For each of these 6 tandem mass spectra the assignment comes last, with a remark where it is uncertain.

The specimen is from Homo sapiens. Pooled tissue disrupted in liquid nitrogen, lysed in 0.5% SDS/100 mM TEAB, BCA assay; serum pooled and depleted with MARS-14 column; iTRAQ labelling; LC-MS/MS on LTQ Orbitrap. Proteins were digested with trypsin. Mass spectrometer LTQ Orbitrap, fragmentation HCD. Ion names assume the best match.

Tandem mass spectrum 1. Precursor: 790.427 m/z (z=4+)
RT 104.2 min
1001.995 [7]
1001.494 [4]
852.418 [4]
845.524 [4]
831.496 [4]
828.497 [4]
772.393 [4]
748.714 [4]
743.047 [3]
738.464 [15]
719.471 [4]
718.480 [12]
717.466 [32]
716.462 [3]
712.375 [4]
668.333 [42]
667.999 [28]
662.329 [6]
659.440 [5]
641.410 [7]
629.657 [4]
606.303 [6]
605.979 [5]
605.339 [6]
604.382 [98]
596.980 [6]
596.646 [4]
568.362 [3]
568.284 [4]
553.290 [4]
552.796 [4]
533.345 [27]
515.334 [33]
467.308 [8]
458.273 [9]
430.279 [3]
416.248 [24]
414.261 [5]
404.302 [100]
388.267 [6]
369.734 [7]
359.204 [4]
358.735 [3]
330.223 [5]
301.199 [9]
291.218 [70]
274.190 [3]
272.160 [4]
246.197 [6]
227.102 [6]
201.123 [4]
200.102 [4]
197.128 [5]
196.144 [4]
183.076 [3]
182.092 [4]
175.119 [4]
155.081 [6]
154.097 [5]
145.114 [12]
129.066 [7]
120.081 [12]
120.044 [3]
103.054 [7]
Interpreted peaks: 291.22 -> y1, 404.30 -> y2, 533.35 -> y3, 604.38 -> y4, 717.47 -> y5, 845.52 -> y6, 659.44 -> b3, 330.22 -> b3++, 716.46 -> b4, 358.74 -> b4++, 831.50 -> b5, 416.25 -> b5++, 552.80 -> b8++, 568.28 -> b12+++, 605.98 -> b13+++, 629.66 -> b14+++, 1001.49 -> b15++, 668.00 -> b15+++, 274.19 -> y1-NH3, 515.33 -> y3-H2O, 828.50 -> y6-NH3, 414.26 -> y6-H2O++, 200.10 -> internal QA, 120.08 -> immonium F, 668.33 -> b15+++ iso1, 1002.00 -> b15++ iso1
Call: (+144.10)-K(+144.10)LEGDASDFH(+57.02)EQIADLQAQIAELK(+144.10), probability 0.50 or (+144.10)-K(+144.10)LEGDASDFHE(+57.02)QIADLQAQIAELK(+144.10), probability 0.15
Too few site-determining ions to place the modification firmly.

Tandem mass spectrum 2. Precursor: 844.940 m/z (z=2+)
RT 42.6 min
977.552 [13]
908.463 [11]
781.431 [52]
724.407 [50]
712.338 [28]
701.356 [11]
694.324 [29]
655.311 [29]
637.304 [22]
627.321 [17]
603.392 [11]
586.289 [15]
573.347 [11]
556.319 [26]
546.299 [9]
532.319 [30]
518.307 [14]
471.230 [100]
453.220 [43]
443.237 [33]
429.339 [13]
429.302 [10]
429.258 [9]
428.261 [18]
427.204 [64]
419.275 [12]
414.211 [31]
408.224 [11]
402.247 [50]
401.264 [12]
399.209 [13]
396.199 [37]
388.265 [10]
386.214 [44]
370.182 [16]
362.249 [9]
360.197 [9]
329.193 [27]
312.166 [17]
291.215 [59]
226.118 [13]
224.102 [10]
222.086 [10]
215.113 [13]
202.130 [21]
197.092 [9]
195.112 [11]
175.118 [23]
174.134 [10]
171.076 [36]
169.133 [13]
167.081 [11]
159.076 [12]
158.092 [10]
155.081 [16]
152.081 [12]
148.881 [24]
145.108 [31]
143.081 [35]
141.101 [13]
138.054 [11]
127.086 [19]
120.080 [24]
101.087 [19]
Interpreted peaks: 175.12 -> y1, 329.19 -> y3, 428.26 -> y4, 556.32 -> y6, 724.41 -> y8, 781.43 -> y9, 977.55 -> y11, 202.13 -> b1, 414.21 -> b3, 471.23 -> b4, 655.31 -> b6, 712.34 -> b7, 908.46 -> b9, 158.09 -> y1-NH3, 312.17 -> y3-NH3, 396.20 -> b3-H2O, 453.22 -> b4-H2O, 637.30 -> b6-H2O, 694.32 -> b7-H2O, 174.13 -> a1, 386.21 -> a3, 443.24 -> a4, 627.32 -> a6, 127.09 -> internal GP-CO, 155.08 -> internal GP, 159.08 -> internal TG, 226.12 -> internal GPA, 145.11 -> tag ion
Call: (+144.10)-GE(-18.01)TGPSGPVGPAGAVGPR, probability 0.70 or (+144.10)-GET(-18.01)GPSGPVGPAGAVGPR, probability 0.20
Too few site-determining ions to place the modification firmly.

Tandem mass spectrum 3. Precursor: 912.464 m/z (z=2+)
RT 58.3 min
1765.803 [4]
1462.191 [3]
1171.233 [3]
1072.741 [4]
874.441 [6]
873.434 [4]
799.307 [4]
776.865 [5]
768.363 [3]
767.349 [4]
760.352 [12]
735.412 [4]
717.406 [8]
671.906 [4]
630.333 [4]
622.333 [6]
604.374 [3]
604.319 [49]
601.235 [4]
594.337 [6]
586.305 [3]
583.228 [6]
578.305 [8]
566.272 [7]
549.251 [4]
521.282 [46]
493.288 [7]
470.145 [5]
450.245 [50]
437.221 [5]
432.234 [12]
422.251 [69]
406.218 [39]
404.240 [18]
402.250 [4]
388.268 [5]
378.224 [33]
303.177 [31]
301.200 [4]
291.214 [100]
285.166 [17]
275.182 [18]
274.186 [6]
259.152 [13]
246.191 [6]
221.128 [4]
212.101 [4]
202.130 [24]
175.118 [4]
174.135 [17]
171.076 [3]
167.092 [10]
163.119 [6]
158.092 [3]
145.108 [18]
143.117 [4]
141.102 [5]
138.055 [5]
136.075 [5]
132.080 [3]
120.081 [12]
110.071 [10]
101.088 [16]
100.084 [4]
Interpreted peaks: 291.21 -> y1, 566.27 -> y3, 760.35 -> y4, 873.43 -> y5, 202.13 -> b1, 303.18 -> b2, 450.25 -> b3, 521.28 -> b4, 622.33 -> b5, 735.41 -> b6, 274.19 -> y1-NH3, 285.17 -> b2-H2O, 432.23 -> b3-H2O, 604.32 -> b5-H2O, 717.41 -> b6-H2O, 174.14 -> a1, 275.18 -> a2, 422.25 -> a3, 493.29 -> a4, 594.34 -> a5, 470.15 -> internal H(+57.02)C(+57.02)D, 583.23 -> internal LH(+57.02)C(+57.02)D, 110.07 -> immonium H, 120.08 -> immonium F, 145.11 -> tag ion
Call: (+144.10)-GTFATLSELH(+57.02)C(+57.02)DK(+144.10), probability 0.75

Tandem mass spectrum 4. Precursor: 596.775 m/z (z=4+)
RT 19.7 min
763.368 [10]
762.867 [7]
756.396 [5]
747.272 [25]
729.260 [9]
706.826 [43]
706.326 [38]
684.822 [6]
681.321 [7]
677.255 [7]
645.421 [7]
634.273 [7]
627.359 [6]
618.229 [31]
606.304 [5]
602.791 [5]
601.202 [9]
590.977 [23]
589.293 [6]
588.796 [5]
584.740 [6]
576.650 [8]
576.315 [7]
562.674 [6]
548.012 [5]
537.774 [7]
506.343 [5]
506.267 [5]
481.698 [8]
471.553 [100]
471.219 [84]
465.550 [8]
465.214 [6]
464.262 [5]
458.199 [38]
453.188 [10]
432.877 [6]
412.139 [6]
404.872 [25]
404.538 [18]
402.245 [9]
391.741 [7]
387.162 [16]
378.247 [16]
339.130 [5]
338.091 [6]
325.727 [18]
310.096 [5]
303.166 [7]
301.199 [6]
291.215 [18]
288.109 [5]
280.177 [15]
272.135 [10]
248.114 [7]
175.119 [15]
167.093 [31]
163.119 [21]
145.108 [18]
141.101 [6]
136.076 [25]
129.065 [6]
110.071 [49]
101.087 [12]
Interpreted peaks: 175.12 -> y1, 272.14 -> y2, 387.16 -> y3, 458.20 -> y4, 618.23 -> y5, 747.27 -> y6, 391.74 -> b4++, 432.88 -> b8+++, 706.33 -> b9++, 471.22 -> b9+++, 762.87 -> b10++, 601.20 -> y5-NH3, 729.26 -> y6-H2O, 110.07 -> immonium H, 145.11 -> tag ion, 471.55 -> b9+++ iso1, 706.83 -> b9++ iso1, 763.37 -> b10++ iso1
Call: (+144.10)-VHK(+144.10)EC(+57.02)C(+57.02)HGDLLEC(+57.02)ADD(-18.01)R, probability 0.75 or (+144.10)-VHK(+144.10)EC(+57.02)C(+57.02)HGDLLEC(+57.02)AD(-18.01)DR, probability 0.15
Too few site-determining ions to place the modification firmly.

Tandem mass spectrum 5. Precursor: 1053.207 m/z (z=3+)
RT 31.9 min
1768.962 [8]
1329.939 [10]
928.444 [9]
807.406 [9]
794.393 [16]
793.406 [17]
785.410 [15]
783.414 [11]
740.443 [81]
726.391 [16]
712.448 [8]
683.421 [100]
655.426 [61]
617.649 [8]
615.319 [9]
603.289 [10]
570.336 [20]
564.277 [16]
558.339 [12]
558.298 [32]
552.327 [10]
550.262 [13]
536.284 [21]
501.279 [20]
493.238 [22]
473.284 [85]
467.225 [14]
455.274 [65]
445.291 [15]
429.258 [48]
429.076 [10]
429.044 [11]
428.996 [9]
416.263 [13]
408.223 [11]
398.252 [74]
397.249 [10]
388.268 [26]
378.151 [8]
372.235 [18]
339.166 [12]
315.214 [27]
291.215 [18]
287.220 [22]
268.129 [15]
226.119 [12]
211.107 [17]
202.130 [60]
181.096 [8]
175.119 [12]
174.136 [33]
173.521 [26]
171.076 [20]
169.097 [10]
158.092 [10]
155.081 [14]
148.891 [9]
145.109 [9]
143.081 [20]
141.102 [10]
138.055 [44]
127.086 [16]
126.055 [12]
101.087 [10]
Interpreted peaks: 175.12 -> y1, 501.28 -> y5, 558.30 -> y6, 726.39 -> y8, 783.41 -> y9, 785.41 -> y16++, 202.13 -> b1, 315.21 -> b2, 416.26 -> b3, 473.28 -> b4, 570.34 -> b5, 683.42 -> b6, 740.44 -> b7, 158.09 -> y1-NH3, 398.25 -> b3-H2O, 455.27 -> b4-H2O, 552.33 -> b5-H2O, 174.14 -> a1, 287.22 -> a2, 388.27 -> a3, 445.29 -> a4, 655.43 -> a6, 712.45 -> a7, 127.09 -> internal GP-CO, 141.10 -> internal PA-CO, 143.08 -> internal P(+15.99)G-CO, 155.08 -> internal GP, 169.10 -> internal PA, 171.08 -> internal P(+15.99)G, 211.11 -> internal PP(+15.99), 226.12 -> internal GPA, 268.13 -> internal GPP(+15.99), 339.17 -> internal P(+15.99)GPA, 467.23 -> internal P(+15.99)GPAGA, 493.24 -> internal PP(+15.99)GPAG, 615.32 -> internal P(+15.99)GDK(+144.10)G, 145.11 -> tag ion
Call: (+144.10)-GLTGPIGPP(+15.99)GPAGAP(+15.99)GDK(+144.10)GESGPSGPAGPTGAR, probability 0.25

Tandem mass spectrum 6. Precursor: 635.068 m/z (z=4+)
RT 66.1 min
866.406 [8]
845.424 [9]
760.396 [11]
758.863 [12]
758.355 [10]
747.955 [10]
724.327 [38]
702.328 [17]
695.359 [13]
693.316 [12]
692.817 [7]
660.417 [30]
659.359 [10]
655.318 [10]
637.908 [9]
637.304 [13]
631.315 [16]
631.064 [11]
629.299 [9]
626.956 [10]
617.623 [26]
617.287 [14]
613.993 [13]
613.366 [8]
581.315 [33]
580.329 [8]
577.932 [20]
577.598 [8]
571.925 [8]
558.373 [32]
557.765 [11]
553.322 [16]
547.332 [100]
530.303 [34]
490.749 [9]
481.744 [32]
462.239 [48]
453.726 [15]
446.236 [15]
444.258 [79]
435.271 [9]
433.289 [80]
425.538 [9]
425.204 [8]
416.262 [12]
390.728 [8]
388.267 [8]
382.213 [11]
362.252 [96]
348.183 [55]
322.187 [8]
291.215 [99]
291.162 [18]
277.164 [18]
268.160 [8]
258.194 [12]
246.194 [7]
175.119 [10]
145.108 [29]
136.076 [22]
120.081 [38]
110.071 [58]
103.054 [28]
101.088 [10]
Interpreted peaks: 291.22 -> y1, 362.25 -> y2, 433.29 -> y3, 547.33 -> y4, 660.42 -> y5, 637.30 -> y10++, 258.19 -> b1, 444.26 -> b3, 581.32 -> b4, 291.16 -> b4++, 695.36 -> b5, 348.18 -> b5++, 462.24 -> b7++, 530.30 -> y4-NH3, 692.82 -> y11-H2O++, 693.32 -> y11-NH3++, 453.73 -> b7-NH3++, 416.26 -> a3, 553.32 -> a4, 110.07 -> immonium H, 120.08 -> immonium F, 145.11 -> tag ion
Call: (+144.10)-LGEHNIDVLEGNEQFINAAK(+144.10) with a calcium ion in place of two protons (+37.947 Da) (unlocalised), probability 0.90